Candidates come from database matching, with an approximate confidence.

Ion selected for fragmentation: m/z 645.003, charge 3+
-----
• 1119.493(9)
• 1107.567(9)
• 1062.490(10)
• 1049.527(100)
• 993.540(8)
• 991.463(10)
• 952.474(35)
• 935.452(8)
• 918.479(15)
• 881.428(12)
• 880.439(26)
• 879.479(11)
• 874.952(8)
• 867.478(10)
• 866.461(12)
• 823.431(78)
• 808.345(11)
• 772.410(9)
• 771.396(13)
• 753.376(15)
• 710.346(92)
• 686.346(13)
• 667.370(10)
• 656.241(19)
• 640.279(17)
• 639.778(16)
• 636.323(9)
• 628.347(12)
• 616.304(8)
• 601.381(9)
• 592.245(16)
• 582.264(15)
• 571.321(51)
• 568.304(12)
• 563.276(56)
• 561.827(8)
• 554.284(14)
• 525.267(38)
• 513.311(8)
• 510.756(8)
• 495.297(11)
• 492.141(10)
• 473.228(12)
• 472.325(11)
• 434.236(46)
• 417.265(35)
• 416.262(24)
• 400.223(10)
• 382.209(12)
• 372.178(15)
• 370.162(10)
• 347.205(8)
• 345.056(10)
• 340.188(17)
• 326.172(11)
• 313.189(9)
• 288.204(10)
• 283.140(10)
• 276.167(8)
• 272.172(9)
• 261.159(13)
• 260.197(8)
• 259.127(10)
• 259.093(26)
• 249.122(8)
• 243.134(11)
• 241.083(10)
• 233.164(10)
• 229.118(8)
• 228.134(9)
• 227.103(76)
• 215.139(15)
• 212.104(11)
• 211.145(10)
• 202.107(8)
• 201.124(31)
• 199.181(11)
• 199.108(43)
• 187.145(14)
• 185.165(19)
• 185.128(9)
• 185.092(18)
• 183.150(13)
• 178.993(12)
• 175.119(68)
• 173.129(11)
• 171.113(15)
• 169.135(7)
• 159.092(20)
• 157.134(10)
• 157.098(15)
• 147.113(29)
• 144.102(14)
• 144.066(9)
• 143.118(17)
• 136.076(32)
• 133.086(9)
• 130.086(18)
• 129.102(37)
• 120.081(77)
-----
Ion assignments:
1049.527,y9+
710.346,y6+
823.431,y7+
120.081,immonium F
175.119,y1+
563.276,y5+
434.236,y4+
525.267,y9++
952.474,y8+
143.118,a2+
340.188,int. EIP
171.113,b2+
372.178,int. IEE
753.376,b7-H2O+
771.396,b7+
473.228,int. TIEE
382.209,b4-H2O+
866.461,b8-H2O+
495.297,b5-H2O+
400.223,b4+
935.452,y8-NH3+
276.167,y2+
347.205,y3+
Proposed peptide: VAQTIEEIPELFESATR
Certainty: firm, 99%
Elemental formula: C85H137N21O30 | Calculated mass: 1931.9840 Da | Share of listed intensity explained: 40% | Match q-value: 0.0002

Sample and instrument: Proteins were proteolysed with trypsin. These are HCD spectra acquired on Q Exactive HF.